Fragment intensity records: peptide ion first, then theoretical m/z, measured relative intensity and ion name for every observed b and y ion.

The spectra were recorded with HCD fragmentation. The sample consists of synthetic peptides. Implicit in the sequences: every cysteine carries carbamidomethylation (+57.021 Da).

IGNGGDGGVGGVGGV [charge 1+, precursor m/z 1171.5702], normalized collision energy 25
445.2405 220 = y6+
514.2256 100 = b6+
544.3090 150 = y7+
601.3304 180 = y8+
628.2686 110 = b8+
658.3519 470 = y9+
727.3369 570 = b9+
773.3788 60 = y10+
784.3584 170 = b10+
830.4003 130 = y11+
841.3799 210 = b11+
887.4218 240 = y12+
940.4483 1000 = b12+
997.4697 270 = b13+
1001.4647 180 = y13+
1054.4912 160 = b14+
1058.4861 140 = y14+

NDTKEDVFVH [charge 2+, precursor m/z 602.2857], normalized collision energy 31
156.0768 1000 = y1+
230.0771 140 = b2+
255.1452 210 = y2+
331.1248 70 = b3+
402.2136 100 = y3+
437.2269 70 = y7++
487.7507 210 = y8++
501.2820 60 = y4+
545.2642 100 = y9++
588.2624 50 = b5+
616.3090 90 = y5+
703.2893 70 = b6+
745.3515 200 = y6+
802.3577 80 = b7+
873.4465 90 = y7+
949.4261 110 = b8+
974.4942 50 = y8+
1048.4945 90 = b9+

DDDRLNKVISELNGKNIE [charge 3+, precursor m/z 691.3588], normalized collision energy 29
148.0604 500 = y1+
231.0612 45 = b2+
261.1445 273 = y2+
375.1874 45 = y3+
429.2092 136 = b7++
478.7434 1000 = b8++
502.1892 45 = b4+
503.2824 45 = y4+
535.2855 545 = b9++
560.3038 227 = y5+
615.2733 91 = b5+
643.3228 227 = b11++
674.3468 364 = y6+
699.8648 136 = b12++
729.3162 364 = b6+
756.8863 91 = b13++
785.3970 91 = b14++
787.4308 273 = y7+
849.4445 545 = b15++
857.4112 545 = b7+
906.4659 409 = b16++
916.4734 136 = y8+
956.4796 227 = b8+
963.0080 136 = b17++
1003.5055 409 = y9+
1069.5636 91 = b9+
1116.5895 227 = y10+

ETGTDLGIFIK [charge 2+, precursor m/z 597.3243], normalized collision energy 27
147.1128 380 = y1+
231.0975 210 = b2+
260.1969 220 = y2+
389.1667 30 = b4+
407.2653 570 = y3+
520.3494 90 = y4+
532.8030 60 = y10++
577.3708 1000 = y5+
690.4549 630 = y6+
805.4818 660 = y7+
906.5295 110 = y8+
963.5510 800 = y9+
1064.5986 50 = y10+